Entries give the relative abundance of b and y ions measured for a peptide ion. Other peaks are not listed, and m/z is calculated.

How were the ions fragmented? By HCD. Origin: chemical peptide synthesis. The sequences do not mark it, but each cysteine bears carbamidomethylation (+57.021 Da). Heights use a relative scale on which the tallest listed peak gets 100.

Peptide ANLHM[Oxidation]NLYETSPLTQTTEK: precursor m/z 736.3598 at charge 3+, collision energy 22
459.251 61 y8^2
487.232 7 b8^2
502.767 14 y9^2
551.753 20 b9^2
553.290 5 y10^2
602.277 20 b10^2
606.309 5 y5
645.793 27 b11^2
699.343 5 y12^2
707.357 14 y6
750.861 5 b13^2
810.393 9 b7
820.441 7 y7
917.494 100 y8
973.456 5 b8
1004.526 20 y9
1102.499 11 b9
1105.573 16 y10
1234.616 11 y11
1290.578 14 b11

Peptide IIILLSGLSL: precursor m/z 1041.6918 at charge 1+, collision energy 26
227.175 24 b2
340.259 68 b3
453.344 80 b4
476.271 7 y5
566.428 29 b5
589.356 21 y6
653.460 13 b6
702.440 15 y7
710.481 100 b7
815.524 8 y8
823.565 33 b8
910.597 29 b9

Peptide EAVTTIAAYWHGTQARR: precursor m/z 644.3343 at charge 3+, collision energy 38
175.119 50 y1
201.087 64 b2
300.155 9 b3
316.185 4 y5^2
344.696 2 y6^2
413.226 19 y7^2
506.265 21 y8^2
587.797 22 y9^2
623.315 36 y10^2
650.820 10 b12^2
658.834 100 y11^2
688.385 14 y6
715.376 56 y12^2
765.900 53 y13^2
816.424 77 y14^2
825.444 12 y7
865.958 16 y15^2
1011.523 6 y8
1174.586 3 y9
1300.632 3 b12

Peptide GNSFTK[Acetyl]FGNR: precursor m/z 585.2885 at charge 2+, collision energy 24
172.072 23 b2
175.119 6 y1
259.104 20 b3
289.162 7 y2
332.182 1 y5^2
346.183 44 y3
382.706 14 y6^2
406.172 4 b4
456.240 23 y7^2
493.252 78 y4
499.756 23 y8^2
507.220 5 b5
556.778 2 y9^2
663.357 50 y5
677.325 6 b6
764.405 100 y6
824.394 4 b7
911.473 41 y7
998.505 33 y8

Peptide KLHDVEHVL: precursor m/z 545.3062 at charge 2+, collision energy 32
132.102 4 y1
231.170 22 y2
242.186 6 b2
368.229 10 y3
379.245 8 b3
424.717 28 y7^2
430.225 100 b7^2
479.759 30 b8^2
481.259 4 y8^2
494.272 6 b4
497.272 5 y4
593.341 8 b5
596.340 6 y5
711.367 12 y6
722.383 22 b6
848.426 25 y7
859.442 45 b7
961.510 9 y8

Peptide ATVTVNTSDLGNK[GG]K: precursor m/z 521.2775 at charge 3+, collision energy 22
147.113 4 y1
173.092 31 b2
337.203 4 y5^2
373.208 5 b4
389.251 2 y2
394.717 2 y6^2
438.233 4 y7^2
472.277 3 b5
488.757 2 y8^2
503.294 5 y3
545.778 16 y9^2
560.315 29 y4
595.312 21 y10^2
645.836 71 y11^2
673.399 8 y5
687.367 6 b7
695.370 100 y12^2
745.894 8 y13^2
788.426 11 y6
875.458 8 y7
889.426 6 b9
976.506 5 y8
1090.549 7 y9